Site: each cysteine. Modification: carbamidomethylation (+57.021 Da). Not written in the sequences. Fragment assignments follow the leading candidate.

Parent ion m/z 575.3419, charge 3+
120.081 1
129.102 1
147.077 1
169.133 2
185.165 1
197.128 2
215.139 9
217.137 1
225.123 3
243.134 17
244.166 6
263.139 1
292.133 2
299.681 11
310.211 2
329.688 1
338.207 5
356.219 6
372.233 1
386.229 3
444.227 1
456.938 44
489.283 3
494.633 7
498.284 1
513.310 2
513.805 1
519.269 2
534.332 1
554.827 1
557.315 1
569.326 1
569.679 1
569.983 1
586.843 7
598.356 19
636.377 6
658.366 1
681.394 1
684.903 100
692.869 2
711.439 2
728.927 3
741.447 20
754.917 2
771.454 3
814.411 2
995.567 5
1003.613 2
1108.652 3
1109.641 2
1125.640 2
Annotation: 244.166 [y2+] | 598.356 [y6+] | 299.681 [y6++] | 711.439 [y7+] | 513.310 [y10++] | 586.843 [y11++] | 636.377 [y12++] | 684.903 [y13++] | 456.938 [y13+++] | 741.447 [y14++] | 494.633 [y14+++] | 243.134 [b2+] | 356.219 [b3+] | 129.102 [y1-H2O+] | 225.123 [b2-H2O+] | 338.207 [b3-H2O+] | 534.332 [b5-H2O+] | 681.394 [b6-H2O+] | 995.567 [b9-H2O+] | 498.284 [b9-H2O++] | 1108.652 [b10-H2O+] | 1109.641 [b10-NH3+] | 554.827 [b10-H2O++] | 215.139 [a2+] | 169.133 [internal PV-CO] | 197.128 [internal PV] | 310.211 [internal LPV] | 658.366 [internal PVFRSA] | 120.081 [immonium F]
First choice: ELLPVFRSALPASVPK, almost certain
Calculated mass: 1723.0032 Da
Precursor error: +0.4 ppm
Neutral mass: 1723.004 Da
Stretches of unproven order: E1-L2, R7-A9, P11-V14, P15-K16

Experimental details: Conditions of this sample: run type: standard. How were the ions fragmented? By HCD. Sample: chemically synthesised peptides.